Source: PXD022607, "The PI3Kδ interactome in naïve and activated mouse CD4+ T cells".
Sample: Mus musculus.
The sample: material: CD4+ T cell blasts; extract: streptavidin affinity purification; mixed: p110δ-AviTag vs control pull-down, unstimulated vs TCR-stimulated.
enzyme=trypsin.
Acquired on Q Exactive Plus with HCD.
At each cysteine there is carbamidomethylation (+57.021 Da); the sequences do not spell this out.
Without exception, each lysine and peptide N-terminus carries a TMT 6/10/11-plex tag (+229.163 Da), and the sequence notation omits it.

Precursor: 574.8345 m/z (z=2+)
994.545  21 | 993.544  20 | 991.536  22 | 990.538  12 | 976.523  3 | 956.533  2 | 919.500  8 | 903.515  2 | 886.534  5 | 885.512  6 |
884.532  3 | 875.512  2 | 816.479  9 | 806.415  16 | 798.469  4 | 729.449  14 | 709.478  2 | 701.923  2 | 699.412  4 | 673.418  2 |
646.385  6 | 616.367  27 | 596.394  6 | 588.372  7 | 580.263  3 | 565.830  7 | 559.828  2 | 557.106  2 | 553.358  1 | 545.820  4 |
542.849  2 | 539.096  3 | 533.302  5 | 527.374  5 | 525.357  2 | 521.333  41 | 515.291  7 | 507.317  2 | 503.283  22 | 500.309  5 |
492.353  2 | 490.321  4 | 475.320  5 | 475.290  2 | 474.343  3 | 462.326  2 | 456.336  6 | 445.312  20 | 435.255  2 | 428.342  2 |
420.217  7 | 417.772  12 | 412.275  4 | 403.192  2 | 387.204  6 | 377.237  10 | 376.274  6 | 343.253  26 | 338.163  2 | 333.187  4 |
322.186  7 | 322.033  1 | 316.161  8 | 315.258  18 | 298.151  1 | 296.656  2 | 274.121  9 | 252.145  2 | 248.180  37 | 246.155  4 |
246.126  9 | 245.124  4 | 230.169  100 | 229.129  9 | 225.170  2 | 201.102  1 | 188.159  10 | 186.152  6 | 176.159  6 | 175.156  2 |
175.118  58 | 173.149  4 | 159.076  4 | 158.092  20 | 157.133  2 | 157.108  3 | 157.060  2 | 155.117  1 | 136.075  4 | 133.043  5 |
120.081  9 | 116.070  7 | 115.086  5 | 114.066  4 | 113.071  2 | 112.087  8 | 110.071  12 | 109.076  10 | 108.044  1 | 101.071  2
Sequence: LCLLSSAR, probability 99%
Mods: only the fixed ones | Molecular formula: C46[13C]4H90N13[15N]O14S | Calculated monoisotopic mass: 1147.6586 Da | Error: -3.6 ppm | Explained intensity: 48% | Backbone bonds with an ion: 7 of 7 | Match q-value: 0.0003 | Protein match: DNA (cytosine-5)-methyltransferase 1 (Dnmt1, P13864) | Taxon: Mus musculus | Observed mass: 1147.654 Da | Residues the ladder does not order: none
Peaks accounted for:
230.169  intact tag
175.118  y1
616.367  b3
343.253  b1
503.283  b2
158.092  y1-NH3
315.258  a1
806.415  y7
729.449  b4
816.479  b5
229.129  y2-NH3
112.087  R-NH3 immonium
316.161  y3-NH3
565.830  parent-H2O²⁺
588.372  a3
420.217  y4
515.291  y5-H2O
646.385  y6
387.204  internal CLL
133.043  C(cam) immonium
533.302  y5
246.155  y2
333.187  y3
798.469  b5-H2O
157.108  y1-H2O
956.533  b7-H2O
903.515  b6
475.290  a2
403.192  y4-NH3